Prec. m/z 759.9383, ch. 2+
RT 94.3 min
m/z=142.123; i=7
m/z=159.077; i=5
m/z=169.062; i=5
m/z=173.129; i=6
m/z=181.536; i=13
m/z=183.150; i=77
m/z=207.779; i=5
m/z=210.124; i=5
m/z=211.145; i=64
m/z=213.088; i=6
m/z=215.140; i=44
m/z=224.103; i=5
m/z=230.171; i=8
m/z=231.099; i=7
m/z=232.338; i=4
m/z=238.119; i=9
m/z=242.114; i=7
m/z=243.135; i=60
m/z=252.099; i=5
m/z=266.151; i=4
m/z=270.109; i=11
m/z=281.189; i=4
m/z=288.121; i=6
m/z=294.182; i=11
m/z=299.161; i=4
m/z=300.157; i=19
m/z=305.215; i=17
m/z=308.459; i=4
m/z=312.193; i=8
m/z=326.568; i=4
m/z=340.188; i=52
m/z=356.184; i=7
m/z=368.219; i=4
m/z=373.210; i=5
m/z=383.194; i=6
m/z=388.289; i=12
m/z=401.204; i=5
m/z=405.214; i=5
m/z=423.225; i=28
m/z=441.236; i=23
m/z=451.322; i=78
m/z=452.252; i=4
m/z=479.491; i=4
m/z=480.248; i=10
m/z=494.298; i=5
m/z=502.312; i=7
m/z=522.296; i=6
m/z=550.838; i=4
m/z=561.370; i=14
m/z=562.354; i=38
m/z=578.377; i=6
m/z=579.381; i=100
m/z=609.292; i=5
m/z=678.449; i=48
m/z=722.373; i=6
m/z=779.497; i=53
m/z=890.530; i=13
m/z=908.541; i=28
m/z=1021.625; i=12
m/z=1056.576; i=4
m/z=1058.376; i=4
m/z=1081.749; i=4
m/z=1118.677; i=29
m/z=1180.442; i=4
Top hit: IEGTPLETVQK(tmtpro)
Confidence: 0.99
Formula: C61[13C]7H116N14[15N]2O22
Mass error: -0.3 ppm
Share of listed intensity explained: 81%
Backbone bonds with an ion: 9 of 10
Protein match: NADH dehydrogenase [ubiquinone] 1 beta subcomplex subunit 3 (Ndufb3, Q9CQZ6)
Ions assigned:
m/z=142.123; i=7; assignment=?
m/z=159.077; i=5; assignment=int GT
m/z=169.062; i=5; assignment=?
m/z=173.129; i=6; assignment=?
m/z=181.536; i=13; assignment=?
m/z=183.150; i=77; assignment=int PL-CO
m/z=207.779; i=5; assignment=?
m/z=210.124; i=5; assignment=?
m/z=211.145; i=64; assignment=int PL
m/z=213.088; i=6; assignment=int ET-H2O
m/z=215.140; i=44; assignment=a2
m/z=224.103; i=5; assignment=?
m/z=230.171; i=8; assignment=?
m/z=231.099; i=7; assignment=int ET
m/z=232.338; i=4; assignment=?
m/z=238.119; i=9; assignment=?
m/z=242.114; i=7; assignment=?
m/z=243.135; i=60; assignment=b2
m/z=252.099; i=5; assignment=?
m/z=266.151; i=4; assignment=?
m/z=270.109; i=11; assignment=int EGT-H2O
m/z=281.189; i=4; assignment=?
m/z=288.121; i=6; assignment=int EGT
m/z=294.182; i=11; assignment=int TPL-H2O
m/z=299.161; i=4; assignment=?
m/z=300.157; i=19; assignment=b3
m/z=305.215; i=17; assignment=cleaved tag
m/z=308.459; i=4; assignment=?
m/z=312.193; i=8; assignment=int TPL
m/z=326.568; i=4; assignment=?
m/z=340.188; i=52; assignment=int PLE
m/z=356.184; i=7; assignment=?
m/z=368.219; i=4; assignment=?
m/z=373.210; i=5; assignment=a4
m/z=383.194; i=6; assignment=b4-H2O
m/z=388.289; i=12; assignment=?
m/z=401.204; i=5; assignment=b4
m/z=405.214; i=5; assignment=?
m/z=423.225; i=28; assignment=?
m/z=441.236; i=23; assignment=int TPLE
m/z=451.322; i=78; assignment=y1
m/z=452.252; i=4; assignment=?
m/z=479.491; i=4; assignment=?
m/z=480.248; i=10; assignment=b5-H2O
m/z=494.298; i=5; assignment=?
m/z=502.312; i=7; assignment=y6-H2O^2
m/z=522.296; i=6; assignment=?
m/z=550.838; i=4; assignment=y7-H2O^2
m/z=561.370; i=14; assignment=y2-H2O
m/z=562.354; i=38; assignment=y2-NH3
m/z=578.377; i=6; assignment=?
m/z=579.381; i=100; assignment=y2
m/z=609.292; i=5; assignment=?
m/z=678.449; i=48; assignment=y3
m/z=722.373; i=6; assignment=b7-H2O
m/z=779.497; i=53; assignment=y4
m/z=890.530; i=13; assignment=y5-H2O
m/z=908.541; i=28; assignment=y5
m/z=1021.625; i=12; assignment=y6
m/z=1056.576; i=4; assignment=?
m/z=1058.376; i=4; assignment=?
m/z=1081.749; i=4; assignment=?
m/z=1118.677; i=29; assignment=y7
m/z=1180.442; i=4; assignment=?

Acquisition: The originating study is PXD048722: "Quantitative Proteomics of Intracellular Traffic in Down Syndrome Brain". The specimen is from Mus musculus. The sample: strain: Ts65Dn x B6C3F1 offspring; material: cerebral cortex synaptic fraction; extract: Triton-insoluble synaptic fraction. Digestion of the proteins employed trypsin. The instrument was Orbitrap Fusion.